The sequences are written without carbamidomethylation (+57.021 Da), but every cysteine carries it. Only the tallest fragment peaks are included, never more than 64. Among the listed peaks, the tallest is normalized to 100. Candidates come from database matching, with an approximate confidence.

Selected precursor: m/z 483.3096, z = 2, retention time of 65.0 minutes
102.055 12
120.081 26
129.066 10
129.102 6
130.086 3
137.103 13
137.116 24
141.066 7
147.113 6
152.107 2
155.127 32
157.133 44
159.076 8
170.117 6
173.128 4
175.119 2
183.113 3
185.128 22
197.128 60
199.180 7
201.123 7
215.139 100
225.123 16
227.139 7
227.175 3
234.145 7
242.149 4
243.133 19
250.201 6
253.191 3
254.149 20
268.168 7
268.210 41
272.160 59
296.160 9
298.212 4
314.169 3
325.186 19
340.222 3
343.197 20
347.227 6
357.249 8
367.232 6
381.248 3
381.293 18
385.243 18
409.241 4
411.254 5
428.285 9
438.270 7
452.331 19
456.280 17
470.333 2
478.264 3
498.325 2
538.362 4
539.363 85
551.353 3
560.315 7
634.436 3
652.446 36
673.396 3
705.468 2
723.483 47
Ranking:
1) ELALSALLK(+8.01) [very strong]
Elemental formula: C38[13C]6H80N8[15N]2O13 | Calculated mass: 964.6048 Da | Precursor error: -0.2 ppm | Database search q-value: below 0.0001 | Species: Homo sapiens | Measured neutral mass: 964.605 Da | Order not fixed by the main ion series: E1-L2
Identified fragments:
  102.055 a1
  137.116 y1-H2O
  141.066 int SA-H2O
  155.127 y1
  157.133 int LA-CO
  159.076 int SA
  173.128 int LS-CO
  183.113 int LS-H2O
  185.128 int LA
  199.180 int LL-CO
  201.123 int LS
  215.139 a2
  225.123 b2-H2O
  227.175 int LL
  243.133 b2
  250.201 y2-H2O
  254.149 int ALS-H2O
  268.210 y2
  272.160 int ALS
  296.160 b3-H2O
  298.212 int LAL
  314.169 b3
  343.197 int ALSA
  381.293 y3
  385.243 int LALS
  409.241 b4-H2O
  452.331 y4
  539.363 y5
  634.436 y6-H2O
  652.446 y6
  705.468 y7-H2O
  723.483 y7

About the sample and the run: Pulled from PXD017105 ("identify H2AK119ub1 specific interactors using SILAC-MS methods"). Taxon: Homo sapiens. The sample: strain: HEK293T; material: nuclear extract pull-down; extract: mononucleosome pull-down, in-gel digest; bait: H2AK119ub1 mononucleosome and unmodified H2A mononucleosome mixed. Protease used: trypsin. The peptide ions were fragmented by HCD; the mass spectrometer was Q Exactive.